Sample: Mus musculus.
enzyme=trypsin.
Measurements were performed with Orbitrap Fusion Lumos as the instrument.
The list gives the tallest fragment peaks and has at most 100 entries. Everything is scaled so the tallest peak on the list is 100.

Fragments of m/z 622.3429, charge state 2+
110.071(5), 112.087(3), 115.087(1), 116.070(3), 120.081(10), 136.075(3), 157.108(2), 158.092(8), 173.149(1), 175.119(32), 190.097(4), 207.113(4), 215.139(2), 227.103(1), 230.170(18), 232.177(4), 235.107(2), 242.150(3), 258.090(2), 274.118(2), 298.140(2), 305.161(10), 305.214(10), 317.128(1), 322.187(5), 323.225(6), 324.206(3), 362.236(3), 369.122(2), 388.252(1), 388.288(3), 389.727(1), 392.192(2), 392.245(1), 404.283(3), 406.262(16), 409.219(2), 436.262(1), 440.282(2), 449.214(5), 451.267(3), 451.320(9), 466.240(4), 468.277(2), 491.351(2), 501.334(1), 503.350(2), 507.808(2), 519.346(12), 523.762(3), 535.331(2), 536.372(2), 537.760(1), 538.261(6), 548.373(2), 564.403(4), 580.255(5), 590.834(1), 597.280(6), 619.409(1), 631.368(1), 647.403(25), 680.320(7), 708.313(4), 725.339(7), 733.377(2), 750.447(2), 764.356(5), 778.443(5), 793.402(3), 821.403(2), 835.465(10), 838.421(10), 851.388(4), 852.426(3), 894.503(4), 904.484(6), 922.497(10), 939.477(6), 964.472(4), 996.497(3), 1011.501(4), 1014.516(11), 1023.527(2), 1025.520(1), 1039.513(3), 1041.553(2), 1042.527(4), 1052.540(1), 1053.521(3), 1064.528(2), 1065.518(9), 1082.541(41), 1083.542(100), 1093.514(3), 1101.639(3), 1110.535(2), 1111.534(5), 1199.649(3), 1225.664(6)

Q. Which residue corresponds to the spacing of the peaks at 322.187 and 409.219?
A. The difference is 87.032, which corresponds to serine (S), residue mass 87.032.

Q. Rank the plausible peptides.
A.
- (+304.21)-TIQMGSFR: very high

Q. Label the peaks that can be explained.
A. y1 +R = 175.119; y2 +F = 322.187; y3 +S = 409.219; y4 +G = 466.240; y5 +M = 597.280; y6 +Q = 725.339; y7 +I = 838.421; b1 +(+304.21)-T = 406.262; b2 +I = 519.346; b3 +Q = 647.403; b4 +M = 778.443; b5 +G = 835.465; b6 +S = 922.497; y1-H2O = 157.108; y1-NH3 = 158.092; y2-NH3 = 305.161; y3-NH3 = 392.192; y4-NH3 = 449.214; y5-NH3 = 580.255; y6-NH3 = 708.313; y7-NH3 = 821.403; b2-H2O = 501.334; b6-H2O = 904.484; b7-NH3 = 1052.540; a2 = 491.351; a3 = 619.409; a4 = 750.447; a6 = 894.503; internal QMG = 317.128; R-NH3 immonium = 112.087; F immonium = 120.081; intact tag = 305.214

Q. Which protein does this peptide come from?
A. Protein canopy homolog 2 (Cnpy2, Q9QXT0), residues 50 to 57.

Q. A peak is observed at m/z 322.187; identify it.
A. m/z 322.187: y2, the last 2 residues (FR), charge 1+.